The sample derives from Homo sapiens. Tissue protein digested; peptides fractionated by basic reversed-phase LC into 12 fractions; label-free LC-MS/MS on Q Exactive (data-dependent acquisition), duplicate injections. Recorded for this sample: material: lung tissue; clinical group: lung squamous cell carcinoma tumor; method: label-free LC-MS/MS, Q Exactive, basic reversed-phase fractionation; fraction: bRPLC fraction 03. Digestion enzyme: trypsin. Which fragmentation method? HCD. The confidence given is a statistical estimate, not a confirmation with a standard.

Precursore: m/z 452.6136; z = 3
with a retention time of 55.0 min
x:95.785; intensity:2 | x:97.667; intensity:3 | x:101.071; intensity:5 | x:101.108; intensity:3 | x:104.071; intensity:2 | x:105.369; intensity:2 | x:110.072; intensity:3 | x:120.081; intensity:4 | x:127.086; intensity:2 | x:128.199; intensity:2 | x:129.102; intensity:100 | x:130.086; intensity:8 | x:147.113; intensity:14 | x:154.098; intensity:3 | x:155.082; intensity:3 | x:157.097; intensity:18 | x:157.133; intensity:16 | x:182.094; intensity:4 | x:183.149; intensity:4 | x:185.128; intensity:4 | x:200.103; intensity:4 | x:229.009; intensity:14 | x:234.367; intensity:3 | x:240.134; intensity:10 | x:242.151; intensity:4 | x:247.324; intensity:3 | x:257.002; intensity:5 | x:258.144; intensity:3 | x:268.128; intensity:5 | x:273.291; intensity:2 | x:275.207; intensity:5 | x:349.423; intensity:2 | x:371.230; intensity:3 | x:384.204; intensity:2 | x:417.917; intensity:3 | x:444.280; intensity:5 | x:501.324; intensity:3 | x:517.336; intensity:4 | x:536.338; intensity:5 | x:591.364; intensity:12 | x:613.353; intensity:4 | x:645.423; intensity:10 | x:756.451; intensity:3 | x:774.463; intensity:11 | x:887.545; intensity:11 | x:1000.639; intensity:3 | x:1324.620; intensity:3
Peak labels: 147.113 (y1 +K), 275.207 (y2 +K), 517.336 (y4 +LE), 645.423 (y5 +K), 774.463 (y6 +E), 887.545 (y7 +L), 444.280 (y7++), 1000.639 (y8 +I), 536.338 (y9++ +A), 157.097 (b1 +(+43.01)-I), 130.086 (y1-NH3), 756.451 (y6-H2O), 591.364 (y10-H2O++), 268.128 (b2-NH3), 129.102 (a1), 157.133 (internal AI-CO), 185.128 (internal AI), 200.103 (internal QA), 240.134 (internal EK-H2O), 258.144 (internal EK), 371.230 (internal LEK), 101.071 (imm(Q)), 101.108 (imm(K))
Best match: (+43.01)-IQAILEKLEKK [near certain, 99%]
Chemical formula: C61H110N16O18
Calculated monoisotopic mass: 1354.8184 Da
Explained intensity: 76%
Bond coverage: 9 of 10
Observed mass: 1354.819 Da